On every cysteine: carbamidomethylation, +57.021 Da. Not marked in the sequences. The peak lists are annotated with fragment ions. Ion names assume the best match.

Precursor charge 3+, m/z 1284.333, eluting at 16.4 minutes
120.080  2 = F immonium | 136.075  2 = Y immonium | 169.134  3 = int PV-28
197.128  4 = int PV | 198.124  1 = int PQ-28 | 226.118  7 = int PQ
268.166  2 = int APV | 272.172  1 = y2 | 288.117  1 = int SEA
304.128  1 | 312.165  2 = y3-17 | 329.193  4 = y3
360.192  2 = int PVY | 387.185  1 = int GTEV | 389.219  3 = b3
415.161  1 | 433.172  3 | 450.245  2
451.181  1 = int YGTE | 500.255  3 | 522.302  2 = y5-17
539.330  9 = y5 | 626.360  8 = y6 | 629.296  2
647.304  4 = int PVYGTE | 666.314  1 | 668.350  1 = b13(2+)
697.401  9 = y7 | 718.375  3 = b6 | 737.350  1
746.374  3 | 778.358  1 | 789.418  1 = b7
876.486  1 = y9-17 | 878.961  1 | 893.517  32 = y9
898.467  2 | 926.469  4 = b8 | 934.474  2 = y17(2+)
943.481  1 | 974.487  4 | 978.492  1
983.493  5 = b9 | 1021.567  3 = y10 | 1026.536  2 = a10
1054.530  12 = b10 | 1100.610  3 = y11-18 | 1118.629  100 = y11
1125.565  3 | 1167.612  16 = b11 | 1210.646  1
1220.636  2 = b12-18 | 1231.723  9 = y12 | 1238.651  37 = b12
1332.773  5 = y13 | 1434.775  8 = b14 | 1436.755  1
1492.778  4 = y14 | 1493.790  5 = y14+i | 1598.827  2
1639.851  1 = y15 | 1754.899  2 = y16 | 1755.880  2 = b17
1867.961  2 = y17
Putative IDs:
* IFQLSEAHGALAPVYGTEVLDFCTLPQPVASPIGPR: very high
Mods: only the fixed ones | Theoretical neutral mass: 3849.9764 Da | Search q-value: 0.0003 | Neutral mass: 3849.977 Da

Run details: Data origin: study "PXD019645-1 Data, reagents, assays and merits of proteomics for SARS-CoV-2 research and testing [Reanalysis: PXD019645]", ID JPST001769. Proteins were subjected to digestion with trypsin. The mass spectrometer used for acquisition was Orbitrap Fusion Lumos.